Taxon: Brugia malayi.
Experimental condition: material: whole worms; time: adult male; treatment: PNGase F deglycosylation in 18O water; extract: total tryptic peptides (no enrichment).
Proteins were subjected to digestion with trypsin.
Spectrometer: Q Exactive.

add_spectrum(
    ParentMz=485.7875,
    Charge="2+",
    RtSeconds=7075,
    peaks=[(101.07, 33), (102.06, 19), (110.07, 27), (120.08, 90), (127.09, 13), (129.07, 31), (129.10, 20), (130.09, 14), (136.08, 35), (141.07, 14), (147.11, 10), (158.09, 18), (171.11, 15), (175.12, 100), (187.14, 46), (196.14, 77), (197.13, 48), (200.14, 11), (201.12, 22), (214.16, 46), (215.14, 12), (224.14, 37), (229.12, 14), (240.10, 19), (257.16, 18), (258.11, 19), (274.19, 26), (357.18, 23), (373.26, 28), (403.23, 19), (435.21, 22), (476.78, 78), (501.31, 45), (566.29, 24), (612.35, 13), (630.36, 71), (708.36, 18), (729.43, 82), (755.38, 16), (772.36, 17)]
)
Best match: QLVEQVVR, very strong, 99%
Theoretical neutral mass: 969.5607 Da | Mass error: -0.3 ppm | Backbone bonds with an ion: 6 of 7 | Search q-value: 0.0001
Annotation: {"175.12": "y1", "274.19": "y2", "373.26": "y3", "501.31": "y4", "630.36": "y5", "729.43": "y6", "158.09": "y1-NH3", "257.16": "y2-NH3", "612.35": "y5-H2O", "224.14": "b2-H2O", "101.07": "a1", "214.16": "a2", "476.78": "parent-H2O 2+", "201.12": "int(VE-CO)", "229.12": "int(VE)", "240.10": "int(EQ-H2O)", "258.11": "int(EQ)", "357.18": "int(VEQ)", "102.06": "immonium E"}